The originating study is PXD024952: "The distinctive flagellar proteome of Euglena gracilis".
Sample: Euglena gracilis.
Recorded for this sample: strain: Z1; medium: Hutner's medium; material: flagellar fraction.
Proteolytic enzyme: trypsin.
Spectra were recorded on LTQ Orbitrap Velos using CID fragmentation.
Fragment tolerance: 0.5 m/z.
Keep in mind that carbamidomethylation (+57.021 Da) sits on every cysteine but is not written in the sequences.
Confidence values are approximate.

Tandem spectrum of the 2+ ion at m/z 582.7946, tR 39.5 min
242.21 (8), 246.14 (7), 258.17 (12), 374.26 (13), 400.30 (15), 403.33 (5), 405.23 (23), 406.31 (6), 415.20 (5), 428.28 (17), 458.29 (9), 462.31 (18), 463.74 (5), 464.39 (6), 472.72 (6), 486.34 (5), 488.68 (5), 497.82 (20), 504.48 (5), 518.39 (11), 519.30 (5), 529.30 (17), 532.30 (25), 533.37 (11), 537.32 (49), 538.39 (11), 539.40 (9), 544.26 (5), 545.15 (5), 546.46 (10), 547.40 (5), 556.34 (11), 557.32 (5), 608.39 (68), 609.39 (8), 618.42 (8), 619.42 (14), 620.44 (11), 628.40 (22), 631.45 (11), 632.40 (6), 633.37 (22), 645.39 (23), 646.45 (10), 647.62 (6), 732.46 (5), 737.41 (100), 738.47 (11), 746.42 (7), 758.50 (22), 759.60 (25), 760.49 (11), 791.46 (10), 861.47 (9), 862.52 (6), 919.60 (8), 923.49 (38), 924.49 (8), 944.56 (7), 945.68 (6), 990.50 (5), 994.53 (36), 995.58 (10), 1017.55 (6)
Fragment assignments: {"y_2 +AR": 246.14, "y_3 +Q": 374.26, "y_4 +Y": 537.32, "y_5 +A": 608.39, "y_6 +E": 737.41, "y_7 +W": 923.49, "y_7^2": 462.31, "y_8 +A": 994.53, "y_8^2": 497.82, "b_3 +VAA": 242.21, "b_4 +W": 428.28, "b_5 +E": 557.32, "b_6 +A": 628.40, "b_7 +Y": 791.46, "b_8 +Q": 919.60, "b_9 +A": 990.50, "a_4": 400.30, "a_5": 529.30, "y_4 13C": 538.39, "y_5 13C": 609.39, "y_6 13C": 738.47, "y_7 13C": 924.49, "y_8 13C": 995.58}
Candidates, best first:
1) VAAWEAYQAR (confident, 99%)
Molecular formula: C53H77N15O15
Calculated mass: 1163.5724 Da
Backbone bonds with an ion: 8 of 9
Protein match: Uridine 5'-monophosphate synthase (OPRT-OMPDC, Q5H7T3)
Protein positions: 460-469
Observed mass: 1163.575 Da
Residues the ladder does not order: V1-A2